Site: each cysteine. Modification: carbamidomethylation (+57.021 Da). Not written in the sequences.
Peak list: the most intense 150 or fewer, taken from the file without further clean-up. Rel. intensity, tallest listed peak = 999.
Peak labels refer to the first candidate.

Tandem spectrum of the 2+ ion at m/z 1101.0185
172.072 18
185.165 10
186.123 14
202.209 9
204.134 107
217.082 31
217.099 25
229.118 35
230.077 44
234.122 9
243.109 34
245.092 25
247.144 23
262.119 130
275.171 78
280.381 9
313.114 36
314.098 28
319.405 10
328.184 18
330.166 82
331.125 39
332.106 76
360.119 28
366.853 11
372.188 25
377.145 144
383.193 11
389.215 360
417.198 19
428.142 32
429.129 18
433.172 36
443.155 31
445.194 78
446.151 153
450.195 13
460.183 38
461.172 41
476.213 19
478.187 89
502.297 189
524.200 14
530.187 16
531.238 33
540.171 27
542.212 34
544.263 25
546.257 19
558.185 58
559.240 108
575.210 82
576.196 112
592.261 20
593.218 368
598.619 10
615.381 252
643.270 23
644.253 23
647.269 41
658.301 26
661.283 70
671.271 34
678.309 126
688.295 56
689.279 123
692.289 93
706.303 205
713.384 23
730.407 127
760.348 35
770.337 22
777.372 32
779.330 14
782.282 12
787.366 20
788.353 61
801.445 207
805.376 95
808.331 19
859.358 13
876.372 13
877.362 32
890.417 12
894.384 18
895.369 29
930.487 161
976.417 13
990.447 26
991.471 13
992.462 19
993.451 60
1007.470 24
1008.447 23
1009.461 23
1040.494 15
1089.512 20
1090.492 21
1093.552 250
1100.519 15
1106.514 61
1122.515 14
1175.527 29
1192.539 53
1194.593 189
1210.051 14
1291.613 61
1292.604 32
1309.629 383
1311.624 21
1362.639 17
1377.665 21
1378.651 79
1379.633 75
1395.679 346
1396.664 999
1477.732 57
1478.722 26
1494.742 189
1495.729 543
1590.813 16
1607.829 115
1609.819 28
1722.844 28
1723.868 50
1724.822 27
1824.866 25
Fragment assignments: [(204.134, "y2 +GK"), (275.171, "y3 +A"), (389.215, "y4 +N"), (502.297, "y5 +I"), (615.381, "y6 +L"), (730.407, "y7 +D"), (801.445, "y8 +A"), (930.487, "y9 +E"), (1093.552, "y10 +Y"), (1194.593, "y11 +T"), (1309.629, "y12 +N(deam)"), (1396.664, "y13 +S"), (1495.729, "y14 +V"), (1824.866, "y17 +TDI"), (262.119, "b2 +FN"), (377.145, "b3 +D"), (478.187, "b4 +T"), (593.218, "b5 +D"), (706.303, "b6 +I"), (805.376, "b7 +V"), (186.123, "y2-H2O"), (372.188, "y4-NH3"), (713.384, "y7-NH3"), (1291.613, "y12-H2O"), (1378.651, "y13-H2O"), (1379.633, "y13-NH3"), (1477.732, "y14-H2O"), (1590.813, "y15-H2O"), (245.092, "b2-NH3"), (360.119, "b3-NH3"), (460.183, "b4-H2O"), (461.172, "b4-NH3"), (575.210, "b5-H2O"), (576.196, "b5-NH3"), (688.295, "b6-H2O"), (689.279, "b6-NH3"), (787.366, "b7-H2O"), (788.353, "b7-NH3"), (234.122, "a2"), (450.195, "a4"), (678.309, "a6"), (777.372, "a7"), (217.082, "DT internal"), (229.118, "DI internal"), (230.077, "ND internal"), (243.109, "NAG internal"), (313.114, "NDT-H2O internal"), (314.098, "DTD-H2O internal"), (328.184, "DIV internal"), (330.166, "TDI internal"), (331.125, "NDT internal"), (332.106, "DTD internal"), (445.194, "DTDI internal"), (446.151, "NDTD internal")]
Candidate: FNDTDIVSN(deam)TYEADLINAGK
Conf.: 60%
Other possibilities: FNDTDIVSNTYEADLINAGK isolated at M+1 (prob. 35%)
Either deamidation, or the instrument picked a heavier isotope.
Organism: Flavobacterium johnsoniae
Neutral mass: 2200.022 Da

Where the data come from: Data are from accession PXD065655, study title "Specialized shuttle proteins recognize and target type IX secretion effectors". The sample analysed here came from Flavobacterium johnsoniae. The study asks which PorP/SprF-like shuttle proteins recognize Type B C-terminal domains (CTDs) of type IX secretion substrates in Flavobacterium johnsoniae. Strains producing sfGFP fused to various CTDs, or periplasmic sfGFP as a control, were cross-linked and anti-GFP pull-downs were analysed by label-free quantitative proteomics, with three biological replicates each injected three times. Sample details: strain: CJ1827 (streptomycin-resistant derivative of ATCC 17061); material: cell lysate; medium: Casitone Yeast Extract (CYE); extract: anti-GFP co-immunoprecipitation after DSSO cross-linking. The sample was digested using trypsin. These spectra were measured on Q Exactive Plus. Fragment peaks have been charge-reduced to 1+ wherever their charge could be determined.